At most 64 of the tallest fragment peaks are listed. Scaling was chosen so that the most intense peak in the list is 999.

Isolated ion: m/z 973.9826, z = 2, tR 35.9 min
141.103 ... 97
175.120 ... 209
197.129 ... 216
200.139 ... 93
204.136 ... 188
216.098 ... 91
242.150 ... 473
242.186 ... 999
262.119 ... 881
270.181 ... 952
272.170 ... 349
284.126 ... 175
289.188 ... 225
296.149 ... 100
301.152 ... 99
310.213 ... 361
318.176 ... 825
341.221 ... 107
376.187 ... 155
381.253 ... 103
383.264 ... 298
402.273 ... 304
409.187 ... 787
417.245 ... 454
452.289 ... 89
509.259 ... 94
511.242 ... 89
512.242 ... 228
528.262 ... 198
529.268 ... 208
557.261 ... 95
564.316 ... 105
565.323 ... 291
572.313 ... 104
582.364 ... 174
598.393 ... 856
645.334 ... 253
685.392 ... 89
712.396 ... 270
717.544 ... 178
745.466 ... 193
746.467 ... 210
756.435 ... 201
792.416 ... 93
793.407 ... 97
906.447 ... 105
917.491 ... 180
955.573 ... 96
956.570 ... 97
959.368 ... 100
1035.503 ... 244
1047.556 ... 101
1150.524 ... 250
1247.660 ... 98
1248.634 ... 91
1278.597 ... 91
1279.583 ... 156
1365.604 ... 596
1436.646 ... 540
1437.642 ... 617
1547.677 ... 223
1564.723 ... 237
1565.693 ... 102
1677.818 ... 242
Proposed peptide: (cam)-VLLQASQDENFGNTTPR - 70%
Peak labels: 175.120: y1 | 272.170: y2 | 645.334: y6 | 906.447: y8 | 1035.503: y9 | 1150.524: y10 | 1365.604: y12 | 1436.646: y13 | 1564.723: y14 | 270.181: b2 | 383.264: b3 | 582.364: b5 | 1547.677: y14-NH3 | 565.323: b5-NH3 | 242.186: a2 | 1437.642: y13 isotope

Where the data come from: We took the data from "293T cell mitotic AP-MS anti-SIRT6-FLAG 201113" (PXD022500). Taxonomy: Homo sapiens. Experimental condition: strain: HEK293T; material: cells; treatment: paclitaxel (mitotic arrest); time: mitosis; medium: DMEM with 10% fetal bovine serum; extract: anti-FLAG immunoprecipitation, in-gel digest. Proteins were digested with trypsin. Recorded with HCD fragmentation (instrument: Q Exactive HF).